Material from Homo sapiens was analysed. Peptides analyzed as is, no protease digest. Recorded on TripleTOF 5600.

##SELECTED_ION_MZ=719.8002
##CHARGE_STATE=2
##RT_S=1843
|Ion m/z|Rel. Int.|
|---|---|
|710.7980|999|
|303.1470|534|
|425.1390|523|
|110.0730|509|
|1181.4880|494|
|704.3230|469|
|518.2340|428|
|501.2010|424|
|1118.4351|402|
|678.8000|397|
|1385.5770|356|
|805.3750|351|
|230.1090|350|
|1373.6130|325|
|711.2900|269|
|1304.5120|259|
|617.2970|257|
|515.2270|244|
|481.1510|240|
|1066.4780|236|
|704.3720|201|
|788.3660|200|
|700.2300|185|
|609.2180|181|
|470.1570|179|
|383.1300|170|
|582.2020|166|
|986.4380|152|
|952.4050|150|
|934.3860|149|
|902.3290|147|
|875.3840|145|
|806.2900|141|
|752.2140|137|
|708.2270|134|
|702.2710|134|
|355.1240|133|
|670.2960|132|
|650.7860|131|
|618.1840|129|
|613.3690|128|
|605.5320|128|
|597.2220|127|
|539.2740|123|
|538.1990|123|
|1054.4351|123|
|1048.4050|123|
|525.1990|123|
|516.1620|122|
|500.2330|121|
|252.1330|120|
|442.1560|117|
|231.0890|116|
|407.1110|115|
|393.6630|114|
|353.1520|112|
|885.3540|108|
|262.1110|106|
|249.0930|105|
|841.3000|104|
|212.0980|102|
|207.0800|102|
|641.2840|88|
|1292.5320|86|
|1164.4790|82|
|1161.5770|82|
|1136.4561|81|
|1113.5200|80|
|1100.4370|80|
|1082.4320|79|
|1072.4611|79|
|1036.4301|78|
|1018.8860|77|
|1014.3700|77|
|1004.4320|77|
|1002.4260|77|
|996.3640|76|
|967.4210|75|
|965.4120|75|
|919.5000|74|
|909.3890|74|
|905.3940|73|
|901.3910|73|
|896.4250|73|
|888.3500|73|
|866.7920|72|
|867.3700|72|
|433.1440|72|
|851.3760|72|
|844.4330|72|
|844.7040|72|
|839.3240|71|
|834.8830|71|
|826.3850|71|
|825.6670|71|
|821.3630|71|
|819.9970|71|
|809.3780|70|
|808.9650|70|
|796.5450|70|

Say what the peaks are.
110.07: immonium H
230.11: a2
303.15: y2
355.12: b3-H2O
470.16: b4-NH3
500.23: y4-H2O
501.20: y4-NH3
518.23: y4
617.30: y5
704.32: y6
710.80: prec-H2O++
711.29: prec-NH3++
788.37: y7-NH3
805.38: y7
952.41: y8
1066.48: y9
1118.44: b10-H2O
1136.46: b10
1164.48: y10-NH3
1181.49: y10
1292.53: y11-H2O

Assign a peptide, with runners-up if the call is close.
QEDNM[Oxidation]TSVTNHF
Probability correct: 0.99
Close rivals: none in contention